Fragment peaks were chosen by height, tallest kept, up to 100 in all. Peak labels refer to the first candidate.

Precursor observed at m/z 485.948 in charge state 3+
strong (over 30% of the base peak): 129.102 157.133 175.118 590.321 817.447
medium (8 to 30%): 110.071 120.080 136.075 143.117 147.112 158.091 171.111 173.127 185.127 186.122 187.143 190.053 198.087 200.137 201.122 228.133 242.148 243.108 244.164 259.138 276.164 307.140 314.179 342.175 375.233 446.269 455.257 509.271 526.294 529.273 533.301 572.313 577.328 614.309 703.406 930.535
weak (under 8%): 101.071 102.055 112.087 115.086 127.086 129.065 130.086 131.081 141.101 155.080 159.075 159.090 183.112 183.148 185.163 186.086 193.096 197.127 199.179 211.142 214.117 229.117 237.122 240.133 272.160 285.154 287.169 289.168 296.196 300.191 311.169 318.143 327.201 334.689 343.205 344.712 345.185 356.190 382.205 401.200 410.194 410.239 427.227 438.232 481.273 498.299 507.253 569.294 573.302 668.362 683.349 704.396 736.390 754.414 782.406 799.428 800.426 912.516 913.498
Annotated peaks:
* 101.07 = internal-GA-CO
* 112.09 = imm. R-NH3
* 129.07 = internal-GA
* 131.08 = internal-SA-CO
* 143.12 = internal-LG-CO
* 157.13 = a2+
* 158.09 = y1-NH3+
* 159.08 = internal-SA
* 171.11 = internal-LG
* 173.13 = internal-VT-CO
* 175.12 = y1+
* 183.11 = internal-VT-H2O
* 185.13 = b2+
* 186.09 = internal-AN
* 186.12 = internal-NV-CO
* 200.14 = internal-LN-CO
* 201.12 = internal-VT
* 214.12 = internal-NV
* 228.13 = internal-LN
* 242.15 = b3+
* 243.11 = internal-GAN
* 259.14 = y2-NH3+
* 272.16 = internal-AVT
* 276.16 = y2+
* 285.15 = internal-ANV
* 327.20 = internal-NVL
* 342.18 = internal-GANV
* 356.19 = internal-LGAN
* 375.23 = y3+
* 427.23 = b5+
* 446.27 = y4+
* 498.30 = a6+
* 509.27 = b6-NH3+
* 526.29 = b6+
* 533.30 = y5+
* 572.31 = y6-H2O+
* 590.32 = y6+
* 703.41 = y7+
* 736.39 = b8-NH3+
* 800.43 = y8-NH3+
* 817.45 = y8+
* 912.52 = y9-H2O+
* 913.50 = y9-NH3+
* 930.54 = y9+
Possible sequences:
* ALGANVLNIGSAVTR, very strong
PTMs: none
Molecular formula: C62H110N20O20
Intensity explained: 63%
Bonds covered: 12 of 14
From protein: Cell division protein FtsZ (PTTT1_LOCUS50652, A0A8J9TYS6)
Location: 29-43
Protein's organism: Phaeodactylum tricornutum
Observed mass: 1454.822 Da

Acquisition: The sample comes from Phaeodactylum tricornutum. Recorded for this sample: material: cells. Proteins were digested with trypsin. Acquisition instrument: Q Exactive Plus.